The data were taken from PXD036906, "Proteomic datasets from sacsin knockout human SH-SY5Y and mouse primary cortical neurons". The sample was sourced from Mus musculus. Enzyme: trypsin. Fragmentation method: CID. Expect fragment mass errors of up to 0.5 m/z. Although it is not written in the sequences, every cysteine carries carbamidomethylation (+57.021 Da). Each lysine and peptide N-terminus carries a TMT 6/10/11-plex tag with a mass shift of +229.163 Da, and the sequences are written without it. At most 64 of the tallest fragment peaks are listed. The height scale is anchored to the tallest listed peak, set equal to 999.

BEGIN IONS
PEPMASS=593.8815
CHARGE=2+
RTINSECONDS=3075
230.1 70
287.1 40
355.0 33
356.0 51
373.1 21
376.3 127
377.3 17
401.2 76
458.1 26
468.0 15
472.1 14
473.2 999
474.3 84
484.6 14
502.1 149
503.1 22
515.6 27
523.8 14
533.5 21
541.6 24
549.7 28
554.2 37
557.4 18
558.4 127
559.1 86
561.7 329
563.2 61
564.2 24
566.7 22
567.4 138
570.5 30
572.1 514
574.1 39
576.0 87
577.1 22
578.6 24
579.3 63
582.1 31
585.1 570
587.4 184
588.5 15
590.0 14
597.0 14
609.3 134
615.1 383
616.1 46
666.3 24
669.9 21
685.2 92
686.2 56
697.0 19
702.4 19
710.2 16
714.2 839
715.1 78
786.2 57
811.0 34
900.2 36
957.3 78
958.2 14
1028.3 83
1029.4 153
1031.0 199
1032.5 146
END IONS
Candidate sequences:
- GNTIVPK [99%]
PTMs: only the fixed ones | Monoisotopic mass: 1185.7487 Da | Matched intensity: 61% | Bond coverage: 6 of 6 | Neutral mass: 1185.748 Da
Peak labels: 287.1 is b1, 373.1 is a2, 376.3 is y1, 377.3 is y1 iso1, 401.2 is b2, 473.2 is y2, 474.3 is y2 iso1, 502.1 is b3, 503.1 is b3 iso1, 554.2 is y3-H2O, 572.1 is y3, 585.1 is prec-H2O++, 615.1 is b4, 616.1 is b4 iso1, 685.2 is y4, 714.2 is b5, 715.1 is b5 iso1, 786.2 is y5